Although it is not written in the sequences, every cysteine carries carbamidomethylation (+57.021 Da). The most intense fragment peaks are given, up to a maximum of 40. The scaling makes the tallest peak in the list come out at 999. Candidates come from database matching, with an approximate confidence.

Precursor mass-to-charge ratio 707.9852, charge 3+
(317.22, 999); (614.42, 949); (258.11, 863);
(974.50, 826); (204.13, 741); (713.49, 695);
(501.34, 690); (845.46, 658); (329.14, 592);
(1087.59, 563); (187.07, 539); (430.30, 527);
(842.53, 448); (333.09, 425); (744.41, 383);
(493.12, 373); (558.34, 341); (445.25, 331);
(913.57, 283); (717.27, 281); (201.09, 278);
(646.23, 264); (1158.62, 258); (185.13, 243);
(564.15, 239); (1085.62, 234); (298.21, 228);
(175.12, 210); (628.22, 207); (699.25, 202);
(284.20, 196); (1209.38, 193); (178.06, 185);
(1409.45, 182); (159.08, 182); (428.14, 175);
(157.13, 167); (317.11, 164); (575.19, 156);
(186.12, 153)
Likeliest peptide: GSGDEEAACCGDAEVLAILGK - firm
Modifications: only the fixed ones; Chemical formula: C85H140N24O35S2; Share of listed intensity explained: 61%; Cleavages seen: 13 of 20; Source protein: GatB/YqeY domain protein (SPO1378, Q5LTN5); Taxon: Ruegeria pomeroyi; Measured neutral mass: 2120.934 Da; Order taken from the database: G1-D4, G11-D12, G20-K21
Interpreted peaks:
m/z 204.13: y2
m/z 317.22: y3
m/z 430.30: y4
m/z 501.34: y5
m/z 614.42: y6
m/z 713.49: y7
m/z 842.53: y8
m/z 913.57: y9
m/z 1085.62: y11
m/z 317.11: b4
m/z 575.19: b6
m/z 646.23: b7
m/z 717.27: b8
m/z 1209.38: b12
m/z 1409.45: b14
m/z 186.12: y2-H2O
m/z 428.14: b5-H2O
m/z 628.22: b7-H2O
m/z 699.25: b8-H2O
m/z 157.13: internal LA-CO
m/z 185.13: internal LA
m/z 201.09: internal EA
m/z 284.20: internal VLA
m/z 298.21: internal LAI
m/z 333.09: internal CGD
m/z 493.12: internal CCGD
Looks chimeric with: DAAALETWIAQAR/2 at m/z 708.37, with y1 175.12, b2 187.07, b3 258.11, b4 329.14, y4 445.25, y5 558.34, y6 744.41, y7 845.46, y8 974.50, y9 1087.59, y10 1158.62

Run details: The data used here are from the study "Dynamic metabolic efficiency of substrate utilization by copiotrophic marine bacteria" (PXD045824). Organisms in this study: Alteromonas macleodii and Ruegeria pomeroyi DSS-3. Experimental condition: strain: DSS-3; material: cells; medium: acetate. Protease for the digest: trypsin. Data acquired on Orbitrap Fusion.